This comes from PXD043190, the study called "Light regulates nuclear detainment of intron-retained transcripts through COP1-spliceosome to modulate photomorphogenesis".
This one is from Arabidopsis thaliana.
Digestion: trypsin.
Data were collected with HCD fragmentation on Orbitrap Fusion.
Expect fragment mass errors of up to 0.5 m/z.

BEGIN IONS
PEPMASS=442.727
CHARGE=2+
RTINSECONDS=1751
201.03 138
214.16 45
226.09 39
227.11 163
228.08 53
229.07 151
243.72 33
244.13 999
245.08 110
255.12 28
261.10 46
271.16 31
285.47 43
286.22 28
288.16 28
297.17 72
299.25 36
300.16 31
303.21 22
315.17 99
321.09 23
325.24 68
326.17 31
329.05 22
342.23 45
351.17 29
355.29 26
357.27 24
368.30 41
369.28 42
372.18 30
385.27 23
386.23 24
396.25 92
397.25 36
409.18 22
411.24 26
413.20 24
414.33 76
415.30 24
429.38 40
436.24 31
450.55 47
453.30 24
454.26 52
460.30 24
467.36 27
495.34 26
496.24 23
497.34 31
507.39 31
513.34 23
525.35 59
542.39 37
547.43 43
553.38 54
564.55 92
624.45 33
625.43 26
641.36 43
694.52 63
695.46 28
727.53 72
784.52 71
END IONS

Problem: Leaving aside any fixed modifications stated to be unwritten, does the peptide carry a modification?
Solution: No reportable modification.

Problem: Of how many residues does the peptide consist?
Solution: It has 9 residues.

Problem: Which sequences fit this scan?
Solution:
1) SGVPDGQPK | 99%

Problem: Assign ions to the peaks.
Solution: 227.11: y2-NH3 or b3-NH3, 244.13: y2 or b3, 372.18: y3, 513.34: b6

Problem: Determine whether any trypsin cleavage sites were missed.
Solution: No, none.

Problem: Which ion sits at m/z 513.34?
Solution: The ion b6 accounts for m/z 513.34: the first 6 residues (SGVPDG), charge 1+.